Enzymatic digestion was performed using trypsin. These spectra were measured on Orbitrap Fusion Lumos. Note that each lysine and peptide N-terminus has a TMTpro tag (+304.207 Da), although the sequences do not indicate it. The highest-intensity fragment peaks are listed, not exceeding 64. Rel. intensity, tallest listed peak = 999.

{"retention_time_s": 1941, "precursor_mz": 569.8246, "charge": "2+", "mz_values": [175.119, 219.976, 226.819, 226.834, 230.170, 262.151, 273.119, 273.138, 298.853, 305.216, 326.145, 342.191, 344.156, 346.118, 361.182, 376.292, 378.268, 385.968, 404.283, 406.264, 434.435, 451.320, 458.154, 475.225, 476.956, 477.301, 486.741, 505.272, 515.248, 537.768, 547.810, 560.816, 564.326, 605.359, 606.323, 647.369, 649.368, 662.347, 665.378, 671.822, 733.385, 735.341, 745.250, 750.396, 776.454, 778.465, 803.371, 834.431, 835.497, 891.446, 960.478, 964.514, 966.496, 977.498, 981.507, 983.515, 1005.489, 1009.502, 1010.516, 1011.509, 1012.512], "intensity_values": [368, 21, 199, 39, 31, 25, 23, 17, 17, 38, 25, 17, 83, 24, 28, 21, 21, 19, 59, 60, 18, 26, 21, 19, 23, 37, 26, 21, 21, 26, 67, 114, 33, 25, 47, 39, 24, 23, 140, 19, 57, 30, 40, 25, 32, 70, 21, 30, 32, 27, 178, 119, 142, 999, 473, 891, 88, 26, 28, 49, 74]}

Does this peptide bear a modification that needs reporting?
No.

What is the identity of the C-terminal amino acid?
The residue is arginine (R).

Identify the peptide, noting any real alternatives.
TASTIGER
Match confidence: 99%
Alternative assignments: none close

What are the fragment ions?
- y1, 175.119
- cleaved tag, 305.216
- y3-NH3, 344.156
- y3, 361.182
- a1, 378.268
- b1, 406.264
- b2, 477.301
- p-H2O++, 560.816
- b3, 564.326
- b4-H2O, 647.369
- y6, 662.347
- b4, 665.378
- y7, 733.385
- b5, 778.465
- b6, 835.497
- b7, 964.514

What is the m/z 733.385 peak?
The m/z 733.385 peak is y7, meaning the last 7 residues (ASTIGER), charge 1+.

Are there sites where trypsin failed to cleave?
No missed cleavages.

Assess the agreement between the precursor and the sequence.
The m/z calculates to 569.8230, so the error is +2.8 ppm.